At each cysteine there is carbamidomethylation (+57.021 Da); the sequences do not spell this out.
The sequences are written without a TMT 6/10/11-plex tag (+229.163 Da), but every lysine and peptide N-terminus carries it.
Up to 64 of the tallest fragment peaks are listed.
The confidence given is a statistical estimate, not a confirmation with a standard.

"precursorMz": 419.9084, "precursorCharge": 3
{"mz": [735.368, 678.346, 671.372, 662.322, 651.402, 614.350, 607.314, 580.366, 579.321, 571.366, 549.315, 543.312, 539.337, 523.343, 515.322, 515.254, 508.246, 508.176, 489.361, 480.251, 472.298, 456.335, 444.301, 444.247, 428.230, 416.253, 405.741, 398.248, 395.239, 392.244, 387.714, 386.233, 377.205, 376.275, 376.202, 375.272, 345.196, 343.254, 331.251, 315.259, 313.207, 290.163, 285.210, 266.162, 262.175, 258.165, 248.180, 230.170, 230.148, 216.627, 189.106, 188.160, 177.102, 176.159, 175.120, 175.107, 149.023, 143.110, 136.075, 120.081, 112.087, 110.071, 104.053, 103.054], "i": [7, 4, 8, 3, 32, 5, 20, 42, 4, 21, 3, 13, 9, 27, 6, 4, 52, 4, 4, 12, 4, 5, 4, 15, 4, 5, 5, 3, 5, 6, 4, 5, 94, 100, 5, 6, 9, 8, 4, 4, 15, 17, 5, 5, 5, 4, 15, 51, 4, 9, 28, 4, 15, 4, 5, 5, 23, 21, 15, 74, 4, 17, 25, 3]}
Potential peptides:
  M[+15.9949]MVAGFK, 0.99
Monoisotopic mass: 1256.7027 Da | Precursor error: +0.5 ppm | Share of listed intensity explained: 62% | Protein match: Heterogeneous nuclear ribonucleoprotein U (HNRNPU, A0A8V0XYP5) | Residues the ladder does not order: none
Assigned peaks: 376.28 [y1], 377.21 [b1], 120.08 [Imm-F], 508.25 [b2], 230.17 [intact tag], 580.37 [y3], 651.40 [y4], 523.34 [y2], 104.05 [Imm-M], 607.31 [b3], 444.25 [b2-CH4SO], 543.31 [b3-CH4SO], 480.25 [a2], 671.37 [b5-CH4SO], 735.37 [b5], 262.18 [y2²⁺], 614.35 [b4-CH4SO], 678.35 [b4], 579.32 [a3]

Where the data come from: This sample is of Gallus gallus origin. Bursa ground in liquid nitrogen, TCA/acetone precipitation, SDS lysis, trypsin digestion, TMT labelling and pooling, high-pH reversed-phase fractionation into 6 fractions; nanoLC (EASY-nLC 1000) Q Exactive Plus DDA. The peptides result from digestion with trypsin. Which instrument and fragmentation? Q Exactive Plus and HCD.